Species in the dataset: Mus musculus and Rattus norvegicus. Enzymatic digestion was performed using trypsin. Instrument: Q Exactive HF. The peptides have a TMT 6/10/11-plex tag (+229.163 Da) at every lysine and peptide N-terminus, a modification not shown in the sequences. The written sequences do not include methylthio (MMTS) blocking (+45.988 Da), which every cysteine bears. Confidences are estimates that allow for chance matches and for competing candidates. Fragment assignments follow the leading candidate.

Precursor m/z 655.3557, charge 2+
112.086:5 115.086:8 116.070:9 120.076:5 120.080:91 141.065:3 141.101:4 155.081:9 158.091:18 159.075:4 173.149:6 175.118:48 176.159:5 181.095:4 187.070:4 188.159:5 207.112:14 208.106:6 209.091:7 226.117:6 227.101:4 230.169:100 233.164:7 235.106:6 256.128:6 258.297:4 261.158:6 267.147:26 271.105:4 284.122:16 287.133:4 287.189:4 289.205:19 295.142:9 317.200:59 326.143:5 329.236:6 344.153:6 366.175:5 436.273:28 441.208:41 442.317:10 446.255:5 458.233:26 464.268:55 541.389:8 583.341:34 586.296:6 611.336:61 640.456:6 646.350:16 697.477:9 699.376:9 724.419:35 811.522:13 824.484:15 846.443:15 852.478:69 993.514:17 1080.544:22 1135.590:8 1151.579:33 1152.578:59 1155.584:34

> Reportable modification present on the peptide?
No, none to report.

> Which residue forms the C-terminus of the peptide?
Arginine [R].

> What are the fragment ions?
112.09 -> imm R-NH3, 120.08 -> imm F, 155.08 -> int(PG), 158.09 -> y1-NH3+, 159.08 -> int(GE-CO), 175.12 -> y1+, 187.07 -> int(GE), 226.12 -> int(QP), 230.17 -> tag ion, 233.16 -> int(FL-CO), 261.16 -> int(FL), 267.15 -> int(FF-CO), 284.12 -> int(PGE), 287.13 -> y2-NH3+, 289.21 -> a1+, 295.14 -> int(FF), 317.20 -> b1+, 344.15 -> y3-NH3+, 436.27 -> a2+, 441.21 -> y4-NH3+, 446.26 -> b2-H2O+, 458.23 -> y4+, 464.27 -> b2+, 583.34 -> a3+, 586.30 -> y5+, 611.34 -> b3+, 646.35 -> precursor-H2O++, 699.38 -> y6+, 724.42 -> b4+, 824.48 -> a5+, 846.44 -> y7+, 852.48 -> b5+, 993.51 -> y8+, 1135.59 -> b8+

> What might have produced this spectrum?
1. SFFLQPGER | confident, 99%

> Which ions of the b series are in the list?
b1, b2, b3, b4, b5 and b8.